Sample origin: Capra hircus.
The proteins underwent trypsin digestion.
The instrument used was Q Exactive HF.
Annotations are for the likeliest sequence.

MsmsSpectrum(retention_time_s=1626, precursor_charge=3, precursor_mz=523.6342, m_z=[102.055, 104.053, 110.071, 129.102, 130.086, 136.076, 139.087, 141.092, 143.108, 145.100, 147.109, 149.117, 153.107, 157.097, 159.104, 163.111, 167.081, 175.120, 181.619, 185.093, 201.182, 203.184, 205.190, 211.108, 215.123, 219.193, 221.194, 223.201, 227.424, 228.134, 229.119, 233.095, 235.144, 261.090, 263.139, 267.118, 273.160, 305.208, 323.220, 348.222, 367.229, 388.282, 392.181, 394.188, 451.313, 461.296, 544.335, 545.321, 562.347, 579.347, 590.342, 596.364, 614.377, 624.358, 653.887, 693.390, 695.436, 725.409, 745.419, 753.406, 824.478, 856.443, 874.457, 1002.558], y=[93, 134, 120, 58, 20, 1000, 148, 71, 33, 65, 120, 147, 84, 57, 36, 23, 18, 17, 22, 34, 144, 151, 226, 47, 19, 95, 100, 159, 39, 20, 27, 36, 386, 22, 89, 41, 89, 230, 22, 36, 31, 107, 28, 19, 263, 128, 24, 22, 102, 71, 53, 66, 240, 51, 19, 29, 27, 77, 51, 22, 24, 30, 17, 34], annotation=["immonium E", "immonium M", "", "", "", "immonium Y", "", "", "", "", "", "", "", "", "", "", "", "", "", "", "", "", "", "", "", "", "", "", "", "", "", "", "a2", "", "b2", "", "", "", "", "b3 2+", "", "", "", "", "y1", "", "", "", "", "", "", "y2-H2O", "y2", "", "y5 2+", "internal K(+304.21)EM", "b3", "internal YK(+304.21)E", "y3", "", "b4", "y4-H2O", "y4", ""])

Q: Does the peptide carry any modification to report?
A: Yes - an iTRAQ 8-plex tag on K3 and an iTRAQ 8-plex tag on K7.

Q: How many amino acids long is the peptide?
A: 7 residues long.

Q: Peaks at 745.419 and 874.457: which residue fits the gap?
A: Observed 129.038, residue mass 129.043, matched to glutamate (E).

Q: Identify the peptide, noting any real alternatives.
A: VYK(+304.21)EMYK(+304.21) [0.95]